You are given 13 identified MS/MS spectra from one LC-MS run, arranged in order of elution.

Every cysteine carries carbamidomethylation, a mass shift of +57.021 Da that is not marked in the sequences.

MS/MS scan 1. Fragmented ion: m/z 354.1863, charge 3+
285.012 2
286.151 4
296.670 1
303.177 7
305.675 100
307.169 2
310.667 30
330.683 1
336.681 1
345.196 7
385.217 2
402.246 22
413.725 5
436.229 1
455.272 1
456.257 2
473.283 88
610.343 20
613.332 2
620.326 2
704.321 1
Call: AYGGVHEVTK (0.90)
From protein: DUF2169 domain-containing protein (MXAN_2096, Q1DAJ9)
Fragment matches: 307.169 [y5(2+)], 385.217 [y7(2+)], 413.725 [y8(2+)], 613.332 [y5]

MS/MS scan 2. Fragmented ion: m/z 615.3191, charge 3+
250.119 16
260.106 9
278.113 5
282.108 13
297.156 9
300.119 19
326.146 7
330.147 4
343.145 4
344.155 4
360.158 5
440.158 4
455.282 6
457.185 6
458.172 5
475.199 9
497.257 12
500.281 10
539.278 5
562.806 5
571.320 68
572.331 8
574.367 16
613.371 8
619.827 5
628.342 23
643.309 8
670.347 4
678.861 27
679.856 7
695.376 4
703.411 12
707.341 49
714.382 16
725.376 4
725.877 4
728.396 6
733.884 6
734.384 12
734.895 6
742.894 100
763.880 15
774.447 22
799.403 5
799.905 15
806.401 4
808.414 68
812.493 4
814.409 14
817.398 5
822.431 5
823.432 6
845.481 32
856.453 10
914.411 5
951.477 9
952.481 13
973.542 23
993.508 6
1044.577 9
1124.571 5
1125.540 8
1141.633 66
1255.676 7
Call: DIMGATNPAQAAEGTIRK (0.90)
From protein: Nucleoside diphosphate kinase (ndk, P15266)
Fragment matches: 260.106 [int(MGA)], 297.156 [int(PAQ)], 344.155 [int(GATN)], 360.158 [b3], 539.278 [y16(3+)], 562.806 [y11-NH3(2+)], 571.320 [y11(2+)], 574.367 [y5], 619.827 [y12-NH3(2+)], 628.342 [y12(2+)], 670.347 [y13-NH3(2+)], 678.861 [y13(2+)], 703.411 [y6], 714.382 [y14(2+)], 733.884 [y15-H2O(2+)], 734.384 [y15-NH3(2+)], 742.894 [y15(2+)], 774.447 [y7], 799.403 [y16-H2O(2+)], 799.905 [y16-NH3(2+)], 808.414 [y16(2+)], 845.481 [y8], 973.542 [y9], 1044.577 [y10], 1141.633 [y11], 1255.676 [y12]

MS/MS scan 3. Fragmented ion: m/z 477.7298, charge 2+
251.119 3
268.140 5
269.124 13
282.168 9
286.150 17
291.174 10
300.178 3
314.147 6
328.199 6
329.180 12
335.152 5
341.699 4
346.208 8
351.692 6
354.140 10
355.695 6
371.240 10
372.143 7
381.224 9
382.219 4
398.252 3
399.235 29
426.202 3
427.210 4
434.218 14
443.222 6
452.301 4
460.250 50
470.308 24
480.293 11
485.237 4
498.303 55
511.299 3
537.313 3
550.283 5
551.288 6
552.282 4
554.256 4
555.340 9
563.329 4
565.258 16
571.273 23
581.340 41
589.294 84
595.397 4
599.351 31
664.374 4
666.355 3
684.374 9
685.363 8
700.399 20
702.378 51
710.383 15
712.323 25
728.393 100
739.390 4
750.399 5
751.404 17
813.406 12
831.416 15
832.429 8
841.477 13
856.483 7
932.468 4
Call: EIFMVCR (0.90)
Fragment matches: 335.152 [y2], 434.218 [y3], 565.258 [y4], 712.323 [y5]
Apparently also in the isolation window: ERLVTELENQAK, charge 3, m/z 477.26; its peaks: 286.150 [b2], 346.208 [y3], 399.235 [b3], 460.250 [y4], 498.303 [b4], 589.294 [y5], 599.351 [b5], 702.378 [y6], 728.393 [b6], 831.416 [y7], 841.477 [b7], 932.468 [y8]

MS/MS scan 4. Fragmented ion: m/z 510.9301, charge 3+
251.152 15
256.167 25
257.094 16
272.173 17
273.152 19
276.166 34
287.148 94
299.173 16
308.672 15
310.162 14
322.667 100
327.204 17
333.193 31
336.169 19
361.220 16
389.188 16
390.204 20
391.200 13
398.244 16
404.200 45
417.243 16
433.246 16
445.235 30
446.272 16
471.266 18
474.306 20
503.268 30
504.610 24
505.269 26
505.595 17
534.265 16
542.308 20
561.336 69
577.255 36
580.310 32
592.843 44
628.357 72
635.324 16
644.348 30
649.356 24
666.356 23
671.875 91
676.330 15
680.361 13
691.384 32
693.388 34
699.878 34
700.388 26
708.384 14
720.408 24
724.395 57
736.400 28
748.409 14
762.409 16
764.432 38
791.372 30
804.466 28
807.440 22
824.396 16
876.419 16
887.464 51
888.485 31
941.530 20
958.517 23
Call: HVAHQAYYSLVSR (0.99)
Fragment matches: 287.148 [b5(2+)], 322.667 [b6(2+)], 361.220 [y3], 404.200 [b7(2+)], 445.235 [b4], 474.306 [y4], 561.336 [y5], 635.324 [b11(2+)], 724.395 [y6], 887.464 [y7]

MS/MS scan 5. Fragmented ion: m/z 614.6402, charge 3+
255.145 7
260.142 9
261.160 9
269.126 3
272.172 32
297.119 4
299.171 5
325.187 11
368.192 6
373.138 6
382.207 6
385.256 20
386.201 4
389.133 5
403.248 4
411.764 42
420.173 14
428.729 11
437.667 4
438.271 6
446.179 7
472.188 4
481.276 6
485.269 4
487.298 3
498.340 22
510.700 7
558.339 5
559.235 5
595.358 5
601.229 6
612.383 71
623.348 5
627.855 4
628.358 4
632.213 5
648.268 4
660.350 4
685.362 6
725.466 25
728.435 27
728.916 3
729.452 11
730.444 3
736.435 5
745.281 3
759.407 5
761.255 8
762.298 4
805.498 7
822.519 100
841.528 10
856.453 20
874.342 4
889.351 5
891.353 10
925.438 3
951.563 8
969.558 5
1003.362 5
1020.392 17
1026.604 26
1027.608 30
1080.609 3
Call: MKCPMNEEPLNLIPR (0.99)
Fragment matches: 255.145 [y2-NH3], 260.142 [b2], 272.172 [y2], 325.187 [int(PLN)], 373.138 [int(NEE)], 385.256 [y3], 389.133 [int(CPM)], 403.248 [y7-NH3(2+)], 411.764 [y7(2+)], 420.173 [b3], 437.667 [b7-NH3(2+)], 438.271 [int(PLNL)], 446.179 [b7(2+)], 472.188 [int(PMNE)], 498.340 [y4], 510.700 [b8(2+)], 595.358 [y5-NH3], 601.229 [int(PMNEE)], 612.383 [y5], 648.268 [b5], 725.466 [y6], 745.281 [b6-NH3], 805.498 [y7-NH3], 822.519 [y7], 891.353 [b7], 951.563 [y8], 1003.362 [b8-NH3], 1020.392 [b8], 1080.609 [y9]
Apparently also in the isolation window: TVGGALLGAAGALR, charge 2, m/z 613.87; its peaks: 386.201 [b5], 487.298 [y5], 558.339 [y6], 841.528 [y9], 1026.604 [y12]

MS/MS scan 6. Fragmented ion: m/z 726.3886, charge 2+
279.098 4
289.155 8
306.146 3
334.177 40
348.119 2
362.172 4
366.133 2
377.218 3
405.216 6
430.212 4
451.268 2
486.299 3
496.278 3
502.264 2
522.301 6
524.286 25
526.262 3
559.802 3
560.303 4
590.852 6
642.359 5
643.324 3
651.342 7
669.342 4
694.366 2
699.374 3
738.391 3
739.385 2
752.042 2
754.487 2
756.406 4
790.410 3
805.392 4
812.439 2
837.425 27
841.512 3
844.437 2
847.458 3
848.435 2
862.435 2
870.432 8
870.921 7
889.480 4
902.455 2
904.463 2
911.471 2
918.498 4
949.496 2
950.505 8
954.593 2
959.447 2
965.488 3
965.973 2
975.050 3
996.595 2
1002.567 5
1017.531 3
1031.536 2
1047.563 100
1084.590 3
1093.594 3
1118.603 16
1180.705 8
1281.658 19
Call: AVYAPIWEAYLR (0.99)
Fragment matches: 334.177 [b3], 377.218 [a4], 405.216 [b4], 451.268 [y3], 502.264 [b5], 522.301 [y4], 524.286 [y8(2+)], 526.262 [int(PIWE)], 559.802 [y9(2+)], 560.303 [y9(2+)+i], 651.342 [y5], 837.425 [y6], 950.505 [y7], 1047.563 [y8], 1118.603 [y9], 1281.658 [y10]

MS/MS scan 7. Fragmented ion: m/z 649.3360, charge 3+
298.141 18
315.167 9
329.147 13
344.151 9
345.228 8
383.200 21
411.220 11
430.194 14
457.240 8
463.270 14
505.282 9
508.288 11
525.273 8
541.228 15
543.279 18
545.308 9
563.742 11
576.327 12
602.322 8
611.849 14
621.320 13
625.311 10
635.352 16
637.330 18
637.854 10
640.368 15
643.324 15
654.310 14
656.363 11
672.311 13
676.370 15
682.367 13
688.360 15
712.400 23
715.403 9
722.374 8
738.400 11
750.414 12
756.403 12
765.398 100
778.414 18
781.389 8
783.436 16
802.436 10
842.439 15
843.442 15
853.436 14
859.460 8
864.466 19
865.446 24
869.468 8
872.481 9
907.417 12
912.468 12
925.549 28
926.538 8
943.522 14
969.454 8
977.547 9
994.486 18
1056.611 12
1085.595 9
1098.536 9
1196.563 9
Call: EDGSVAIPEALVPYMGGLK (0.90)
From protein: Serine--tRNA ligase (serS, Q1DAZ4)
Fragment matches: 298.141 [int(PEA)], 315.167 [int(GSVA)], 383.200 [y7(2+)], 505.282 [y5], 541.228 [b6-H2O], 637.854 [y12(2+)], 643.324 [parent-H2O(3+)], 654.310 [b7-H2O], 672.311 [b7], 765.398 [y7], 864.466 [y8], 969.454 [b10], 977.547 [y9]

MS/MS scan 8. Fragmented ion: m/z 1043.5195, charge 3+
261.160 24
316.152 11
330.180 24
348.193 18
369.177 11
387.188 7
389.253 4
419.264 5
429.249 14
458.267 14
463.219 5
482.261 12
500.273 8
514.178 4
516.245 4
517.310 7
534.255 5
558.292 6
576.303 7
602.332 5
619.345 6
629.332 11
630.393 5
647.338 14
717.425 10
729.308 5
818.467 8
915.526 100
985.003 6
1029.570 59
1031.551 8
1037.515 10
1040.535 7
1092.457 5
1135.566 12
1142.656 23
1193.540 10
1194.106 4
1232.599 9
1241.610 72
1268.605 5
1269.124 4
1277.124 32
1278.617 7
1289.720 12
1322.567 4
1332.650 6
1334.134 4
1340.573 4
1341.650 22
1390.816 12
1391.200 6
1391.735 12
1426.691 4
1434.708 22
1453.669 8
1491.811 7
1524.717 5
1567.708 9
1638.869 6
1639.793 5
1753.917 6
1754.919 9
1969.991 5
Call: LFSVEAPDADDSKDFTTFLNPTSLQTLR (0.99)
From protein: Glutamine--tRNA ligase (glnS, Q1D9U0)
Fragment matches: 261.160 [b2], 316.152 [int(SVE)], 330.180 [b3-H2O], 348.193 [b3], 387.188 [int(SVEA)], 389.253 [y3], 429.249 [b4-H2O], 458.267 [y8(2+)], 463.219 [int(FSVE)], 514.178 [int(PDADD)], 517.310 [y4], 558.292 [b5-H2O], 576.303 [b5], 619.345 [a6], 629.332 [b6-H2O], 630.393 [y5], 647.338 [b6], 717.425 [y6], 818.467 [y7], 915.526 [y8], 1029.570 [y9], 1037.515 [parent-H2O(3+)], 1135.566 [y20(2+)], 1142.656 [y10], 1232.599 [y22-H2O(2+)], 1241.610 [y22(2+)], 1268.605 [y23-NH3(2+)], 1277.124 [y23(2+)], 1289.720 [y11], 1332.650 [y24-H2O(2+)], 1341.650 [y24(2+)], 1391.200 [y25(2+)], 1434.708 [y26(2+)], 1491.811 [y13], 1638.869 [y14], 1753.917 [y15], 1754.919 [y15+i]

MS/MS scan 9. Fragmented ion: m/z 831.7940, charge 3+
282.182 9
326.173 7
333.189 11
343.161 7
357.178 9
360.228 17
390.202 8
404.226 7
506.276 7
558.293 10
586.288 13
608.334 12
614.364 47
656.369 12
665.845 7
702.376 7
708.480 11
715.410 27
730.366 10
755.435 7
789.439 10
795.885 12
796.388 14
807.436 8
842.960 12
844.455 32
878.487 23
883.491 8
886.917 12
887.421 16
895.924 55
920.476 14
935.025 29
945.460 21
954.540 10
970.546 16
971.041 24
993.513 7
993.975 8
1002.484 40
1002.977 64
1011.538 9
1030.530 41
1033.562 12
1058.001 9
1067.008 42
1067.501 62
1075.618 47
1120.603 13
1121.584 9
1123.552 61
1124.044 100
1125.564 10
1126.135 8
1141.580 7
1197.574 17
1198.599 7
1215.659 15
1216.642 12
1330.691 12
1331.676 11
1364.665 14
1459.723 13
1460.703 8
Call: ELTPLALAAFDRQIAGAVAEPALR (0.90)
Fragment matches: 326.173 [b3-H2O], 656.369 [y6], 755.435 [y7], 807.436 [y15(2+)], 842.960 [y16(2+)], 878.487 [y17(2+)], 883.491 [y9], 935.025 [y18(2+)], 954.540 [y10], 970.546 [y19(2+)], 971.041 [y19(2+)+i], 1075.618 [y21(2+)], 1126.135 [y22(2+)]
Apparently also in the isolation window: LAIDESLMAELESIK, charge 2, m/z 831.44; its peaks: 789.439 [y7], 920.476 [y8], 1033.562 [y9], 1120.603 [y10], 1364.665 [y12]

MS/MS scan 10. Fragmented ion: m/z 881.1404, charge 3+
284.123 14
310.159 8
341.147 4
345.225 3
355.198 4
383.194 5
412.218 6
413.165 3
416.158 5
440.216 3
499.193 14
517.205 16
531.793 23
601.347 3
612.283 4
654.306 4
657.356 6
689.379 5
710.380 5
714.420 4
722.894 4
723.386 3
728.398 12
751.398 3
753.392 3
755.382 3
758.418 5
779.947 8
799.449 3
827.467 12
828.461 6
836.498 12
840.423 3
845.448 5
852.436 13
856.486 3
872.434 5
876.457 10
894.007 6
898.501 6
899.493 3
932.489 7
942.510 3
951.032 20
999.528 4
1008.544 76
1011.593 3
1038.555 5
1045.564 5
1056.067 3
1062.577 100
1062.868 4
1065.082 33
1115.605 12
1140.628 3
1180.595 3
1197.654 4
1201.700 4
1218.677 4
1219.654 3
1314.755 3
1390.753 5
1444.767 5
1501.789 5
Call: VAGASSLAAVALEGPEGVPLYCLAVAR (0.90)
Fragment matches: 284.123 [int(EGP)], 341.147 [int(GPEG)], 345.225 [y3], 383.194 [int(PEGV)], 531.793 [y9(2+)], 657.356 [b8], 689.379 [y6], 710.380 [b9-H2O], 722.894 [y13(2+)], 728.398 [b9], 751.398 [y14(2+)], 827.467 [b10], 852.436 [y7], 898.501 [b11], 1011.593 [b12], 1045.564 [y9-NH3], 1062.577 [y9], 1140.628 [b13], 1197.654 [b14], 1218.677 [y11], 1444.767 [y13], 1501.789 [y14]

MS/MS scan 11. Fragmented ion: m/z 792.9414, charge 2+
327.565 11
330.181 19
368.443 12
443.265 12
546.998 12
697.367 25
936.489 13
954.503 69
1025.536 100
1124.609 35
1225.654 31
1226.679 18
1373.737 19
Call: VLFTVAGTVFEFVR (0.90)
From protein: Serine/threonine protein kinase (MXAN_7371, Q1CVU5)
Fragment matches: 443.265 [b4-H2O], 697.367 [y5], 936.489 [y8-H2O], 954.503 [y8], 1025.536 [y9], 1124.609 [y10], 1225.654 [y11]

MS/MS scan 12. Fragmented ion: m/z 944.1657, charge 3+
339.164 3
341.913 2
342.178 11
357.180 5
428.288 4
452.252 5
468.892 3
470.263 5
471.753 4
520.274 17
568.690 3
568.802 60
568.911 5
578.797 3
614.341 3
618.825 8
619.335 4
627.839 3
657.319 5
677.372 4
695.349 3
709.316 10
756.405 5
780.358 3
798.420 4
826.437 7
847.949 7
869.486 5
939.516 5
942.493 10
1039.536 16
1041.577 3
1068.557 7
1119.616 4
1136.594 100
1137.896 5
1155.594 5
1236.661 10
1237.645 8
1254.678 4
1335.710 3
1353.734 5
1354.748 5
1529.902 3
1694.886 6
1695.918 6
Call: EGIGIQDILESVVQNVPPPSGSADAPLK (0.90)
From protein: Elongation factor 4 (lepA, Q1D6M1)
Fragment matches: 339.164 [b4-H2O], 342.178 [int(VQN)], 357.180 [b4], 428.288 [y4], 452.252 [b5-H2O], 470.263 [b5], 471.753 [y10(2+)], 520.274 [y11(2+)], 568.802 [y12(2+)], 614.341 [y6], 695.349 [b7-H2O], 826.437 [b8], 939.516 [b9], 942.493 [y10], 1039.536 [y11], 1068.557 [b10], 1136.594 [y12], 1155.594 [b11], 1236.661 [b12-H2O], 1237.645 [y24(2+)], 1254.678 [b12], 1335.710 [b13-H2O], 1353.734 [b13], 1354.748 [b13+i], 1694.886 [b16]

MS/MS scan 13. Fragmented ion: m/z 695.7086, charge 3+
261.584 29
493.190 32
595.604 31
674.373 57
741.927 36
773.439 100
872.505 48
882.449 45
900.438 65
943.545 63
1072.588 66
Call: GLAQVSDTGAIEAVVDDILAK (0.90)
From protein: Aspartyl/glutamyl-tRNA(Asn/Gln) amidotransferase subunit B (gatB, Q1DCA2)
Fragment matches: 674.373 [y6], 773.439 [y7], 872.505 [y8], 900.438 [b10], 943.545 [y9], 1072.588 [y10]

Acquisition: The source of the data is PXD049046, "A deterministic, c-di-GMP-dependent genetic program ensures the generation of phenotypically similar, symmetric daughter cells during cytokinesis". Sample: Myxococcus xanthus. Cells with biotin 100 µM and cephalexin 35 µg/ml for 4 h; RIPA lysis, streptavidin bead enrichment, on-bead trypsin digest, C18 desalting; nanoLC C18 40 min gradient, Orbitrap Exploris 480, data-dependent acquisition. Recorded for this sample: material: cells; treatment: biotin 100 µM and cephalexin 35 µg/ml; time: 4 h; medium: 1% CTT liquid medium; extract: streptavidin enrichment of biotinylated proteins, on-bead tryptic digest. The digesting enzyme was trypsin. Acquisition: HCD on Orbitrap Exploris 480.